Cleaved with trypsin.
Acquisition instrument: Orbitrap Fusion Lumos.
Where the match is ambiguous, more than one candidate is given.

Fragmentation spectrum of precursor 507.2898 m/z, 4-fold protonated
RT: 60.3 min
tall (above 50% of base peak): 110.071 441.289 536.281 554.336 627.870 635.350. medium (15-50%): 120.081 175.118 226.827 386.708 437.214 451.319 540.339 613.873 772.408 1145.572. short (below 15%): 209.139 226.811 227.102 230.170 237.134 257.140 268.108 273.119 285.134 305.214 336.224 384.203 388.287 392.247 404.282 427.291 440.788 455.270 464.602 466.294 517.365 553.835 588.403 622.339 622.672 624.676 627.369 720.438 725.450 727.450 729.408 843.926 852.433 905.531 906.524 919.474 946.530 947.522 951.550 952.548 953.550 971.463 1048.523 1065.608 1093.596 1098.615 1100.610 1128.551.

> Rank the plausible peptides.
[TMTpro]-SGK[TMTpro]PEFHVVFDR
Probability: 0.99

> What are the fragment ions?
mz,ion
175.118,y1
437.214,y3
536.281,y4
635.350,y5
772.408,y6
386.708,y6++
919.474,y7
1048.523,y8
1145.572,y9
392.247,b1
441.289,b3++
554.336,b5++
627.870,b6++
464.602,b7+++
273.119,y2-NH3
1128.551,y9-NH3
209.139,int. HV-CO
227.102,int. PE
237.134,int. HV
257.140,int. FH-CO
285.134,int. FH
384.203,int. FHV
110.071,H immonium
120.081,F immonium
305.214,whole tag

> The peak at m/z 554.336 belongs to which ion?
The ion b5++ gives the peak at m/z 554.336; it corresponds to the first 5 residues (SGKPE), charge 2+.

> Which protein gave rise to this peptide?
NolG efflux transporter (B9G79_10045, A0A1Z3N8S7), residues 705 to 716.

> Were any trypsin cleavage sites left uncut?
None present.

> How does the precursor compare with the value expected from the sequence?
Calculated m/z: 507.2896; error: +0.4 ppm.